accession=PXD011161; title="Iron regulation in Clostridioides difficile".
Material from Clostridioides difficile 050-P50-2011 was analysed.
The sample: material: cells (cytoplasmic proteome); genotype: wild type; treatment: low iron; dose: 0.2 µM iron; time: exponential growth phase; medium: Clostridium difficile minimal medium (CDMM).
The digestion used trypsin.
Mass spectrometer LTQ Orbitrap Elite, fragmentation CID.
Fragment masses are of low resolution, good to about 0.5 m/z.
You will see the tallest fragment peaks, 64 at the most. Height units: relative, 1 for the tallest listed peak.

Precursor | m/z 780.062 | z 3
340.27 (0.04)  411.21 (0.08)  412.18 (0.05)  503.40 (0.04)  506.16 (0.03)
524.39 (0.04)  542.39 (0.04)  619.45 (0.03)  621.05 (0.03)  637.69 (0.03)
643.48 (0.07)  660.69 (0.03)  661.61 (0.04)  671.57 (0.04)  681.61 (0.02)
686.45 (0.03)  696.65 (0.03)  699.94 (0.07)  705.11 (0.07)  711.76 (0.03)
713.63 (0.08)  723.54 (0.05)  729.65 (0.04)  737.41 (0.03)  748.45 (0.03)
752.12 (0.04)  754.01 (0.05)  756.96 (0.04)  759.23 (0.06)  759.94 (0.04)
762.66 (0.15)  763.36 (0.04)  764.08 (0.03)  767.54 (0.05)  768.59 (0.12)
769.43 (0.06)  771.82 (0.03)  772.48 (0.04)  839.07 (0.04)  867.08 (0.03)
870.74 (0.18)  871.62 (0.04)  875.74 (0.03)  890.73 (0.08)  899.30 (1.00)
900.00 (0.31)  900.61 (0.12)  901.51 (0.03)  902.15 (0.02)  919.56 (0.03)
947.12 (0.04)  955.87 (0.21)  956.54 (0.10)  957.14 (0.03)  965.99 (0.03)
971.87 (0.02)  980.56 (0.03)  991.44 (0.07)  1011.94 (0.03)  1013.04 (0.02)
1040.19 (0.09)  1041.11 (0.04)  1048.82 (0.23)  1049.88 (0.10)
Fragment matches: b4-H2O 411.21, y4 503.40, y10++ 619.45, b14-H2O++ 713.63, y15++ 870.74, y16++ 899.30, y17++ 955.87, y19++ 1048.82
Possible sequences:
#1 EIDALGGQM(ox)GLNIDKTYIQSR (0.90)
PTMs: oxidation on M9
Molecular formula: C99H164N28O35S
Calculated mass: 2337.1635 Da
Intensity explained: 39%
Bond coverage: 6 of 20
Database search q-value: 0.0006
Protein: tRNA uridine 5-carboxymethylaminomethyl modification enzyme MnmG (mnmG, Q181S8)
Species: Clostridioides difficile
Precursor neutral mass: 2337.164 Da